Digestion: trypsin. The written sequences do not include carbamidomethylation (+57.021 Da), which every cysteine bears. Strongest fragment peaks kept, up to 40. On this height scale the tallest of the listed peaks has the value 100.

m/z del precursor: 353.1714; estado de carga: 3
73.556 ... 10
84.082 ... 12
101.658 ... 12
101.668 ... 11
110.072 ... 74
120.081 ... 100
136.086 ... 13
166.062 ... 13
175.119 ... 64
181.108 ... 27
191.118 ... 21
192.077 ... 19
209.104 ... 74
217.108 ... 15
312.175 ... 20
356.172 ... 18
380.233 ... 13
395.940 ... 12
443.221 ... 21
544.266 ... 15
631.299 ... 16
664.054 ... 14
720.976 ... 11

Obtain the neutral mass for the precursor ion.
Using (m/z − 1.00728) × 3, the mass is 1056.492 Da.

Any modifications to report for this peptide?
No modifications to list.

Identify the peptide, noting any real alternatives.
AHFASTMHR [very strong, 99%]

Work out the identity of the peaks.
y(1)	175.119
y(2)	312.175
y(3)	443.221
y(4)	544.266
y(5)	631.299
b(2)	209.104
b(3)	356.172
a(2)	181.108
imm. H	110.072
imm. F	120.081

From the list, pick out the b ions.
b2 and b3.

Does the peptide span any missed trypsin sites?
No, none.

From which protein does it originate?
Outer membrane protein (BB432_03445, A0AAX0RHU7, Helicobacter pylori), residues 416 to 424; the same sequence is also encoded elsewhere (other genes: 30).

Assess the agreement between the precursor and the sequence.
That is an error of 0.0 ppm, since the calculated m/z is 353.1714.